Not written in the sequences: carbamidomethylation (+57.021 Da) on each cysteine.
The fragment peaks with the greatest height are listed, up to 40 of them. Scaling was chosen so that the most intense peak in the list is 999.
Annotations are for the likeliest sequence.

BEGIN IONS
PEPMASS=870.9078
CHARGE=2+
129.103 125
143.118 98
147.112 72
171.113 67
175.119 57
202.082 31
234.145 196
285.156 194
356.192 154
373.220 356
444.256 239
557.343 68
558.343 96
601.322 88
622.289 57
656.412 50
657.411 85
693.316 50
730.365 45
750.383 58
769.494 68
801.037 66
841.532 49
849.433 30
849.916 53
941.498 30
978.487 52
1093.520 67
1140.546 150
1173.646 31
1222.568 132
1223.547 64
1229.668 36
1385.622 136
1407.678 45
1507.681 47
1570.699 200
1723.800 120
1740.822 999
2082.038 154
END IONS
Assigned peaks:
147.11: y1
234.15: y2
622.29: y5
750.38: y6
978.49: y8
1093.52: y9
1222.57: y10
1385.62: y11
693.32: y11++
1570.70: y13
171.11: b2
285.16: b3
356.19: b4
1507.68: b13
129.10: y1-H2O
143.12: a2
1740.82: p
Putative peptide: AVNAYEDVEKCIDSK
Probability correct: 99%
Not ruled out: none
Formula: C73H117N19O28S
Calculated monoisotopic mass: 1739.8036 Da
Matched intensity: 57%
Backbone bonds with an ion: 10 of 14
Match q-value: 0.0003
Neutral mass: 1739.801 Da
Order not fixed by the main ion series: A1-V2, V8-E9, C11-D13

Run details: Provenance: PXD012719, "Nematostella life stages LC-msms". The biological material was derived from Nematostella vectensis. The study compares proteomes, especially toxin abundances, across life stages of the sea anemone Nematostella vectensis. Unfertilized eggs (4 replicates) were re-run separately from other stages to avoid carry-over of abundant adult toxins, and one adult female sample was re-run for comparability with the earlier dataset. Protease used: trypsin. Measurements were performed with Q Exactive as the instrument. These are deconvoluted peaks, so an ion of higher charge, the precursor included, can appear at its 1+ m/z.